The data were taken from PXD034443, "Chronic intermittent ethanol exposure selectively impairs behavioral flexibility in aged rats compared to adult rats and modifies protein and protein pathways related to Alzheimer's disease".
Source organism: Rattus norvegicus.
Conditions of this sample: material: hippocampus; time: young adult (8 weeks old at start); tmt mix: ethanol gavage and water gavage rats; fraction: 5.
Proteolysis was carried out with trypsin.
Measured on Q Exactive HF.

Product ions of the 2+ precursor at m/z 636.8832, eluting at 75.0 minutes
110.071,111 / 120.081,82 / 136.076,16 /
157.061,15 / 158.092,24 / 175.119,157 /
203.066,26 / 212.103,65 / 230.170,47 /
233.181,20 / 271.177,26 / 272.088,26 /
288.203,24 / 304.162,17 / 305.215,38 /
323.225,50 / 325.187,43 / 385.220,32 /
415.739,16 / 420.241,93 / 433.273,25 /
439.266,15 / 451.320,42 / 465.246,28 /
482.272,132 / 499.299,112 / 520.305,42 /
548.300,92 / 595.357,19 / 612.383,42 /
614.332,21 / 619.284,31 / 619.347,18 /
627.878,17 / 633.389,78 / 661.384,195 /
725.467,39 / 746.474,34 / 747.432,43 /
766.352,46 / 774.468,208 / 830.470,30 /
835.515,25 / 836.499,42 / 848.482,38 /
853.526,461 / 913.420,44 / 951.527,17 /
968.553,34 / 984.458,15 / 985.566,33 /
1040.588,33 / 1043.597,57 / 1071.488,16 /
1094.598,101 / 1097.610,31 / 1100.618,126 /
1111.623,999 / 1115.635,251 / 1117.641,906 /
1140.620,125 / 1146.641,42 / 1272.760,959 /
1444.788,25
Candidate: (tmtpro)-DQLLPNLR, 0.99
Chemical formula: C50[13C]7H98N14[15N]2O16; Theoretical neutral mass: 1271.7522 Da; Precursor error: -0.3 ppm; Share of listed intensity explained: 44%; Species: Rattus norvegicus; Stretches of unproven order: P5-N6
Annotated peaks:
158.09: y1-NH3
175.12: y1
271.18: y2-NH3
288.20: y2
305.22: intact tag
325.19: internal LPN
385.22: y3-NH3
420.24: b1
482.27: y4-NH3
499.30: y4
520.31: a2
548.30: b2
595.36: y5-NH3
612.38: y5
627.88: parent-H2O++
633.39: a3
661.38: b3
725.47: y6
746.47: a4
774.47: b4
836.50: y7-NH3
853.53: y7
985.57: b6
1272.76: parent